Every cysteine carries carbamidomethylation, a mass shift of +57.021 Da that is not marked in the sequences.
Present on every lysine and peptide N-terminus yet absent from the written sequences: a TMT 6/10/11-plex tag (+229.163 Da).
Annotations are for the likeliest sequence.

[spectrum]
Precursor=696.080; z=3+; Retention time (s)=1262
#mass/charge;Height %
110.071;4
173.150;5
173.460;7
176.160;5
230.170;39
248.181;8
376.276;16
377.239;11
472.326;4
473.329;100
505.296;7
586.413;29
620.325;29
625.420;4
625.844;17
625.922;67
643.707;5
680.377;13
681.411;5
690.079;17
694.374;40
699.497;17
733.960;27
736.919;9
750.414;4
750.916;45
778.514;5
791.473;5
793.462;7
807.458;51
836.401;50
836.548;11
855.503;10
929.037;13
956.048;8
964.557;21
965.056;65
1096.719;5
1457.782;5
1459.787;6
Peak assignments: 110.07 imm H, 230.17 cleaved tag, 376.28 y_1, 377.24 b_1, 473.33 y_2, 505.30 b_2, 586.41 y_3, 620.33 b_3, 625.84 b_7^2+, 625.92 y_7^2+, 690.08 precursor-H2O^3+, 694.37 b_8^2+, 699.50 y_4, 733.96 y_9^2+, 750.92 b_9^2+, 791.47 y_10^2+, 807.46 b_10^2+, 836.40 b_5, 855.50 y_11^2+
Call: FQDTDGKHLLPK
ID confidence: very high, 99%
Modifications: only the fixed ones
Formula: C87[13C]12H159N20[15N]3O25
Calculated mass: 2085.2191 Da
Protein's organism: Homo sapiens
Order taken from the database: T4-D5, G6-K7

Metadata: Material from Homo sapiens was analysed. Sample details: material: sperm from semen; clinical group: normal. The peptides result from digestion with trypsin. Acquired on Orbitrap Fusion with HCD.